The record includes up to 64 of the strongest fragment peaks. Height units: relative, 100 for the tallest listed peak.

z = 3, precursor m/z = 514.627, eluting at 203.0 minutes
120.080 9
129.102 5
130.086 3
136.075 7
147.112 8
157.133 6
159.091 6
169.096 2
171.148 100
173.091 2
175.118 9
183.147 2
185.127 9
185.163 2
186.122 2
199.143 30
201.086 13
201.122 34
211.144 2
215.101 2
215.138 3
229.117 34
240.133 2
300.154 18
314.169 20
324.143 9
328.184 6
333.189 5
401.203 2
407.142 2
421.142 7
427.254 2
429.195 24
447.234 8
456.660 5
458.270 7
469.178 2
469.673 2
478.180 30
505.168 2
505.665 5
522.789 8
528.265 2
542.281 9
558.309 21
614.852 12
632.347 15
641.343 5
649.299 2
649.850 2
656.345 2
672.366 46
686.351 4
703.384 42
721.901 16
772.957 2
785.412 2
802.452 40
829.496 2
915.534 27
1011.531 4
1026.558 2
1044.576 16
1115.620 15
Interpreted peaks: 147.11 (y1); 333.19 (y2); 447.23 (y3); 632.35 (y4); 703.38 (y5); 802.45 (y6); 915.53 (y7); 458.27 (y7^2+); 1044.58 (y8); 522.79 (y8^2+); 1115.62 (y9); 558.31 (y9^2+); 614.85 (y10^2+); 672.37 (y11^2+); 721.90 (y12^2+); 199.14 (b2); 314.17 (b3); 427.25 (b4); 129.10 (y1-H2O); 130.09 (y1-NH3); 686.35 (y5-NH3); 1026.56 (y8-H2O); 171.15 (a2); 157.13 (internal LA-CO); 173.09 (internal AE-CO); 185.13 (internal LA); 201.09 (internal AE); 201.12 (internal DL-CO); 215.10 (internal VD); 229.12 (internal DL); 300.15 (internal DLA); 328.18 (internal VDL); 429.20 (internal DLAE); 159.09 (W immonium)
ID: VVDLAEIVAK[Carbamidomethyl]NWK
Match probability: 0.90
Chemical formula: C71H116N18O20
Theoretical neutral mass: 1540.8613 Da
Intensity explained: 81%
Neutral mass: 1540.859 Da

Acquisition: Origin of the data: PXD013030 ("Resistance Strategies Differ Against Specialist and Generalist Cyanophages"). Recorded for this sample: organism: Synechococcus; treatment: cyanophage infection. The digest was prepared with trypsin. Mass spectrometer: Q Exactive. Fragmentation method: HCD.